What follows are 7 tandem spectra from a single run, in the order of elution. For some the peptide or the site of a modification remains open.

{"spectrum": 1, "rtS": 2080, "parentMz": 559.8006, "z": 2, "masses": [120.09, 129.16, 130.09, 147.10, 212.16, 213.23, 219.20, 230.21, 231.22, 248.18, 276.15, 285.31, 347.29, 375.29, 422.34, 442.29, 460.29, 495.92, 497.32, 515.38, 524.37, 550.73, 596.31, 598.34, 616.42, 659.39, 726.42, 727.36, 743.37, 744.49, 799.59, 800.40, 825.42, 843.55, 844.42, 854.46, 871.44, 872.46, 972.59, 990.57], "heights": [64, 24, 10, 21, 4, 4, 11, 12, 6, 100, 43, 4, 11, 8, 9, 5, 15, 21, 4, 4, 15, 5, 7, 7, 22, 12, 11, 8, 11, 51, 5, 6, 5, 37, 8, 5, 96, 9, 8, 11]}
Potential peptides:
#1 AGFVQRPDTK - 99%
Chemical formula: C49H79N15O15; Matched intensity: 88%; Precursor neutral mass: 1117.587 Da; Residues the ladder does not order: P7-D8
Annotated peaks:
m/z 120.09: immonium F
m/z 129.16: b2 or y1-18
m/z 147.10: y1
m/z 230.21: y2-18
m/z 248.18: y2 or a3
m/z 276.15: b3
m/z 347.29: a4
m/z 375.29: b4
m/z 422.34: y7^2
m/z 442.29: y4-18
m/z 460.29: y4
m/z 495.92: y8^2
m/z 515.38: y9-18^2
m/z 524.37: y9^2
m/z 598.34: y5-18
m/z 616.42: y5
m/z 659.39: b6
m/z 726.42: y6-18
m/z 744.49: y6
m/z 825.42: y7-18
m/z 843.55: y7
m/z 844.42: y7+i
m/z 854.46: b8-17
m/z 871.44: b8
m/z 872.46: b8+i
m/z 972.59: b9 or y8-18
m/z 990.57: y8

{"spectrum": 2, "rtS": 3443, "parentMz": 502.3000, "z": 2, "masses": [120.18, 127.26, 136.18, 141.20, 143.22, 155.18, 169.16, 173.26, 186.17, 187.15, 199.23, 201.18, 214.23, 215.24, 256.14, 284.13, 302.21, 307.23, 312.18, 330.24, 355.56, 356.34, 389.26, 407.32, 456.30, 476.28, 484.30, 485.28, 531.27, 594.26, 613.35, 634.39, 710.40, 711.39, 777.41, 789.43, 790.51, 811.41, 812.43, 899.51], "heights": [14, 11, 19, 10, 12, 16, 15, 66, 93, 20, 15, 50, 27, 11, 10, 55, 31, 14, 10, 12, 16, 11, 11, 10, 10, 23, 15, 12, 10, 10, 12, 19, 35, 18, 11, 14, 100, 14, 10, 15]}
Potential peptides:
#1 NVGVVQFIK - 85%
Chemical formula: C47H78N12O12; Matched intensity: 31%; Precursor neutral mass: 1002.585 Da; Residues the ladder does not order: N1-V2, G3-V4, V5-Q6, F7-K9
Annotated peaks:
m/z 120.18: immonium F
m/z 186.17: a2
m/z 214.23: b2
m/z 389.26: y3-18
m/z 407.32: y3
m/z 634.39: y5
m/z 790.51: y7

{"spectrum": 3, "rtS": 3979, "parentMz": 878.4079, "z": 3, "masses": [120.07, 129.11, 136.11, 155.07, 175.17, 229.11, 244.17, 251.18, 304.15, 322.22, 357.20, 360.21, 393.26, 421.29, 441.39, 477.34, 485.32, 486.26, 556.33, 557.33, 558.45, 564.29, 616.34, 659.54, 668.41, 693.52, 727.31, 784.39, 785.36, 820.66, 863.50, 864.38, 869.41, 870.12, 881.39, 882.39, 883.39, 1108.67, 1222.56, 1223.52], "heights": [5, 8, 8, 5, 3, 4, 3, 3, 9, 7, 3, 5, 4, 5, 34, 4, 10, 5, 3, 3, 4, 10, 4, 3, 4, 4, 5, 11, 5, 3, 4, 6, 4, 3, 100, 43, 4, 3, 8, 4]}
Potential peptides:
#1 MKDQLSNSQTFMGGNIPGYSSTNR - 90%
Chemical formula: C109H173N33O39S2; Matched intensity: 75%; Precursor neutral mass: 2632.202 Da; Residues the ladder does not order: M1-L5, S6-M12, N15-I16, S21-N23
Annotated peaks:
m/z 120.07: immonium F
m/z 136.11: immonium Y
m/z 175.17: y1
m/z 357.20: b3-18
m/z 441.39: y8^2
m/z 477.34: y4
m/z 485.32: b4-18
m/z 564.29: y5
m/z 616.34: b5
m/z 668.41: y13-18^2
m/z 727.31: y6
m/z 784.39: y7
m/z 785.36: y7+i
m/z 863.50: y8-18
m/z 864.38: y8-17
m/z 881.39: y8
m/z 882.39: y8+i
m/z 1108.67: y10
m/z 1222.56: y12
m/z 1223.52: y12+i

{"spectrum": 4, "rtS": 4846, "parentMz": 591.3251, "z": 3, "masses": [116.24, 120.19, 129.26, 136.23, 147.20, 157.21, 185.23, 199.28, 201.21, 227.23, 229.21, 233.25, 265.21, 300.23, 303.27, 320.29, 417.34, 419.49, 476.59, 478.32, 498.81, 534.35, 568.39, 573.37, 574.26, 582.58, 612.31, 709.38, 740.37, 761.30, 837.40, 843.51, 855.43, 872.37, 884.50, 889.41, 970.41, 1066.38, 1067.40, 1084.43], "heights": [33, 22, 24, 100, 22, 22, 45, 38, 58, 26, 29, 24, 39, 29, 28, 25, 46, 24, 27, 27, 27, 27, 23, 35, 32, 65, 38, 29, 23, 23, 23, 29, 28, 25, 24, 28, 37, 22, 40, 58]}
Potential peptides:
#1 DIALLVGC(+57.02)SPSQISAIK - 90%
Chemical formula: C77H134N20O25S; Matched intensity: 17%; Precursor neutral mass: 1770.953 Da; Residues the ladder does not order: D1-I2, L4-S9, P10-I16
Annotated peaks:
m/z 129.26: y1-18
m/z 147.20: y1
m/z 201.21: a2
m/z 229.21: b2
m/z 300.23: b3
m/z 612.31: b12-18^2
m/z 843.51: y8

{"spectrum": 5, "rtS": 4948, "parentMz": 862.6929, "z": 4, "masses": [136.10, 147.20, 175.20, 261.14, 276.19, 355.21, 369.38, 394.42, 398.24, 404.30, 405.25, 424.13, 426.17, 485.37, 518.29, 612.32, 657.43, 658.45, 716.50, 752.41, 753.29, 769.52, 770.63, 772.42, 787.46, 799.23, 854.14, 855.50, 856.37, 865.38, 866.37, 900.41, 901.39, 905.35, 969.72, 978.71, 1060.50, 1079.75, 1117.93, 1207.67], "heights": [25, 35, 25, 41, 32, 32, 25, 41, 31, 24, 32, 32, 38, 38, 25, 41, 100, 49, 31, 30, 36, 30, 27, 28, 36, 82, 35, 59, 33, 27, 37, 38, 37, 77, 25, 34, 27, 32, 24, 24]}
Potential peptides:
#1 IM(+15.99)TPEQALSAGVDYM(+15.99)VIGRPVTQSVDPAQTLK - 90%
Chemical formula: C149H247N39O50S2; Matched intensity: 48%; Precursor neutral mass: 3446.742 Da; Residues the ladder does not order: I1-M2, T3-Q6, S9-V12, G18-V25, P27-L31
Annotated peaks:
m/z 136.10: immonium Y
m/z 147.20: y1
m/z 261.14: b2
m/z 657.43: y6
m/z 658.45: y6+i
m/z 716.50: b6
m/z 772.42: y7
m/z 787.46: b7
m/z 799.23: y15^2
m/z 855.50: y16^2
m/z 900.41: b8
m/z 905.35: y17^2
m/z 969.72: y18-18^2
m/z 978.71: y18^2
m/z 1060.50: y19^2
m/z 1117.93: y20^2

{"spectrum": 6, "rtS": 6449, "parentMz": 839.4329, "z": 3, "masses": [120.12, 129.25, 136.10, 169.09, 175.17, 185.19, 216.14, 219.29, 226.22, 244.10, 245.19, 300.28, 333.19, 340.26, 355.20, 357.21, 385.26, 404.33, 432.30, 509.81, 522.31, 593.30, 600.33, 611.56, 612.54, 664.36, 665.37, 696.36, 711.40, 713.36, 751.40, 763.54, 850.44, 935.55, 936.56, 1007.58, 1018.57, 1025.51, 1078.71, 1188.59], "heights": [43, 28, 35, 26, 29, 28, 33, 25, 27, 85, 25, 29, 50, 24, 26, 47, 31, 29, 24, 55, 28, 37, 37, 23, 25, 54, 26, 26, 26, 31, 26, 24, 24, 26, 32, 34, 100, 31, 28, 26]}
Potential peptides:
#1 SMNVPTVNLGMALGLPAVTDTWTK - 90%
Chemical formula: C111H182N28O34S2; Matched intensity: 30%; Precursor neutral mass: 2515.277 Da; Residues the ladder does not order: S1-M2, P5-L13, G14-L15, P16-A17, T19-K24
Annotated peaks:
m/z 129.25: y1-18
m/z 219.29: b2
m/z 333.19: b3
m/z 404.33: a4
m/z 432.30: b4
m/z 509.81: y9^2
m/z 711.40: b7-18
m/z 751.40: y6
m/z 850.44: y7
m/z 1018.57: y9
m/z 1188.59: y11

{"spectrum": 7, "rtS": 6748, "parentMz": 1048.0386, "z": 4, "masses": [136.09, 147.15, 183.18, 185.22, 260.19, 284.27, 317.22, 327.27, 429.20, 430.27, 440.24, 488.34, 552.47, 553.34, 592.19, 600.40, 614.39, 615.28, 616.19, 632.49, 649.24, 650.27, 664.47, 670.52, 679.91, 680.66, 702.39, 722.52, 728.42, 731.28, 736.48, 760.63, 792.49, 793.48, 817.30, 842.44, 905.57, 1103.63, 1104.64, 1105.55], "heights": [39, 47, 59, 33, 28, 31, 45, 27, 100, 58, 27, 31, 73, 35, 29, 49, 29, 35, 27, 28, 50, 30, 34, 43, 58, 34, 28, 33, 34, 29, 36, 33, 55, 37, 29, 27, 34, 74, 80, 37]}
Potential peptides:
#1 AIEM(+15.99)AGIDKDQIGLIVVATTSATHAFPSAAC(+57.02)QIQSM(+15.99)LGIK - 60%
#2 ALEM(+15.99)AGIDKDQIGLIVVATTSATHAFPSAAC(+57.02)QIQSM(+15.99)LGIK - 30%
The I/L forms fit the peaks equally well.
Precursor neutral mass: 4188.125 Da
Annotated peaks (top candidate):
m/z 147.15: y1
m/z 185.22: b2
m/z 260.19: y2
m/z 317.22: y3
m/z 664.47: y6
m/z 679.91: b13^2
m/z 702.39: b7
m/z 736.48: b14^2
m/z 760.63: y14^2
m/z 792.49: y7
m/z 817.30: b8
m/z 842.44: b16^2
m/z 905.57: y8

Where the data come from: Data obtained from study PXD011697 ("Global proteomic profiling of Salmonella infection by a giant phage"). Species sampled: Salmonella phage SPN3US. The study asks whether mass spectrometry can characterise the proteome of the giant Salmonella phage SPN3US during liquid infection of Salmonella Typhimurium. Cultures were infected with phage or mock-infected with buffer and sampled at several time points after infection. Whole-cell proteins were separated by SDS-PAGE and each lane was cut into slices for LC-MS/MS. Sample details: material: cells; medium: M9CA medium with glucose. Digested with trypsin. Spectra from Orbitrap Fusion Lumos. MS2 resolution: low (0.5 m/z tolerance).